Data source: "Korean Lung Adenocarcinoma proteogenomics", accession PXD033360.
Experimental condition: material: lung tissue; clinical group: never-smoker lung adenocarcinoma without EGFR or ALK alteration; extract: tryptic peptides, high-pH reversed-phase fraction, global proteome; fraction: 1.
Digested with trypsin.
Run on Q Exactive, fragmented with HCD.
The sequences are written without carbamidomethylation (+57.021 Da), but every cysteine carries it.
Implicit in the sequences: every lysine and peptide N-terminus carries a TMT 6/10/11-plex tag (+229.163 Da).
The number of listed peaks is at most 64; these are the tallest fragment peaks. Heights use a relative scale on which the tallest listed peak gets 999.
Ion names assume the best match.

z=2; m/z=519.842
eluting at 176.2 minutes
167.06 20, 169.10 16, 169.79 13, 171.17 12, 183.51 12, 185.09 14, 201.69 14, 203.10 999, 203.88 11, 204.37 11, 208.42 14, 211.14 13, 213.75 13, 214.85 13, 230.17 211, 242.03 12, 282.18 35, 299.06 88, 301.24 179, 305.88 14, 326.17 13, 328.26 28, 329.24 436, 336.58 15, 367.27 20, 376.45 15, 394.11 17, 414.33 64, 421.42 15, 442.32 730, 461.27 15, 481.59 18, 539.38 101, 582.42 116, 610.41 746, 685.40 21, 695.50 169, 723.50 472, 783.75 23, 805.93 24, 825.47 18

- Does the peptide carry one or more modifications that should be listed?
  The answer is no.

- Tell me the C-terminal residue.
  S (serine).

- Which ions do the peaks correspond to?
  y2 203.10
b1 329.24
b2 442.32
b3 539.38
b4 610.41
b5 723.50
y2-H2O 185.09
a1 301.24
a2 414.33
a4 582.42
a5 695.50
PA internal 169.10
LP internal 211.14
LPA internal 282.18
tag ion 230.17

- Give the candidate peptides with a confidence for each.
  VLPALLPS (high, 99%)